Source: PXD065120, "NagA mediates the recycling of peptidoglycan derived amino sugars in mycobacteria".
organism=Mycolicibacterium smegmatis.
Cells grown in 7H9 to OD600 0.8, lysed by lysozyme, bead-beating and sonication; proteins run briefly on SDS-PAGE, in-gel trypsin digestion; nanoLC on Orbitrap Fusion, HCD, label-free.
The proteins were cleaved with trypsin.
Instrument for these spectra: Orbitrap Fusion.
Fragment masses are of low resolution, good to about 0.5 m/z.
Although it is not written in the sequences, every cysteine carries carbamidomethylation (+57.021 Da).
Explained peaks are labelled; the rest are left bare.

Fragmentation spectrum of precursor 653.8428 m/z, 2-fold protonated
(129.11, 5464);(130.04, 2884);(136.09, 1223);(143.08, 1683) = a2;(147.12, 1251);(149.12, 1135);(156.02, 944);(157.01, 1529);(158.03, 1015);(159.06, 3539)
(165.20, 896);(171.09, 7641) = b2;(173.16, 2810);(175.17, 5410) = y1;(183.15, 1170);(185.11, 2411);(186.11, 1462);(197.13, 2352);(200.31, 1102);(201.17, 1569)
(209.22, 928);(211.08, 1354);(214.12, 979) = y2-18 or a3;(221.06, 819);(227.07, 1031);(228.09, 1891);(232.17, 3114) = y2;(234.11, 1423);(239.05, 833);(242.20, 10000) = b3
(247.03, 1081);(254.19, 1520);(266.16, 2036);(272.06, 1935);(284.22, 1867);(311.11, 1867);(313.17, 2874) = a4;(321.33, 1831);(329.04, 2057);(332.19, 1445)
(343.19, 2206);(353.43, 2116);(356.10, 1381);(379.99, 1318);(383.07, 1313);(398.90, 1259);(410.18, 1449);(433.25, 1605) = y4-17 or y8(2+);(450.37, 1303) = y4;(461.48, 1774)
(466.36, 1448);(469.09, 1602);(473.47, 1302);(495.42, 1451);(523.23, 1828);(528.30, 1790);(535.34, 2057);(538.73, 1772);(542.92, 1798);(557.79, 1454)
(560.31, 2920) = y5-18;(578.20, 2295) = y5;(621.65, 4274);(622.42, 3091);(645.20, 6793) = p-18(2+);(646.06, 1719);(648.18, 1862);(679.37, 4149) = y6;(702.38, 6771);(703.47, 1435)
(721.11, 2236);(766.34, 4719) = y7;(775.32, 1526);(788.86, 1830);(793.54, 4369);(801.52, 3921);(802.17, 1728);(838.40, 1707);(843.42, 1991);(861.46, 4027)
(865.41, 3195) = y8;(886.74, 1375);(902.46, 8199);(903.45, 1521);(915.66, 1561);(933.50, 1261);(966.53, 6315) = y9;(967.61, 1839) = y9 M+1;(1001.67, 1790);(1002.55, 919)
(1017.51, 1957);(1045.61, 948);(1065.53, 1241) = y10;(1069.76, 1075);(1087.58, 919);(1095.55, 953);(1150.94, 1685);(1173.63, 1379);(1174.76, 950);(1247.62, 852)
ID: LGAVTVSTQM[+15.9949]AGR, probability 99%
Chemical formula: C53H95N17O19S
Monoisotopic mass: 1305.6711 Da
Error: -0.0 ppm
Backbone bonds with an ion: 10 of 12
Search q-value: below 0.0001
From protein: Protein translocase subunit SecA 2 (secA2, A0QYG9)
Residues: 486-498
Protein's organism: Mycolicibacterium smegmatis
Precursor neutral mass: 1305.671 Da
Residues the ladder does not order: L1-G2, M10-A11